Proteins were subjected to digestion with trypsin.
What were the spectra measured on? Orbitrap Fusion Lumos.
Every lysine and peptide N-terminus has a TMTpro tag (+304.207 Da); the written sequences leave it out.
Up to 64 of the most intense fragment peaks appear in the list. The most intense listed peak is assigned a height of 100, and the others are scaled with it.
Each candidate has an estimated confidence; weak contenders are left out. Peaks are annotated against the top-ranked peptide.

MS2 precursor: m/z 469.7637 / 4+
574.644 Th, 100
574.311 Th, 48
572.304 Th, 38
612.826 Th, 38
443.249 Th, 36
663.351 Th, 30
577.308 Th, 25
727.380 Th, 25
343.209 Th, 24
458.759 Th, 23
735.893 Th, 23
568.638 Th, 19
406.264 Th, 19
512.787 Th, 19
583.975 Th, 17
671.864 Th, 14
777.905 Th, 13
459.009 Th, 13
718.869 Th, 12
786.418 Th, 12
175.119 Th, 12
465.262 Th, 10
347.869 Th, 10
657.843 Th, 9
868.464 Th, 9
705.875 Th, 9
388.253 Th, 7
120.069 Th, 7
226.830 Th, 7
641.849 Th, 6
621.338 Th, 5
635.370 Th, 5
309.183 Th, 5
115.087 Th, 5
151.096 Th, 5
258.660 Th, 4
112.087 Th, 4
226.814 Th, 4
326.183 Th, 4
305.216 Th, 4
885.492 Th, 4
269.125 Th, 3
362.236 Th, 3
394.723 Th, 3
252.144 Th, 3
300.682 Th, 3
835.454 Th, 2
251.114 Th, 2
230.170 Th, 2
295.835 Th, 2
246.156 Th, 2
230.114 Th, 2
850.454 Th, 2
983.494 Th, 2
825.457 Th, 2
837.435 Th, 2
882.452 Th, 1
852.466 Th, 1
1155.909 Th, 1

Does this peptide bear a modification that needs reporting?
No, none to report.

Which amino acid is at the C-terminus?
R (arginine).

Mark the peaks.
y1 175.119, y2 246.156, y3 343.209, y5²⁺ 300.682, y7²⁺ 394.723, y8 885.492, y8²⁺ 443.249, y8³⁺ 295.835, y9³⁺ 347.869, y11²⁺ 621.338, y12²⁺ 671.864, y13²⁺ 735.893, b1 406.264, b3 635.370, b5 835.454, y3-NH3 326.183, y8-NH3 868.464, y9-NH3²⁺ 512.787, y10-NH3²⁺ 577.308, y11-NH3²⁺ 612.826, y12-NH3²⁺ 663.351, y13-NH3²⁺ 727.380, precursor-H2O⁴⁺ 465.262, QT internal 230.114, immonium R-NH3 112.087, cleaved tag 305.216

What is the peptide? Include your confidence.
TQTAERPSTTRPAR
Probability correct: 0.99

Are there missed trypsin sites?
There are none.

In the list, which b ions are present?
b1, b3 and b5.

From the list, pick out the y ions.
y1, y2, y3, y5, y7, y8, y9, y11, y12 and y13.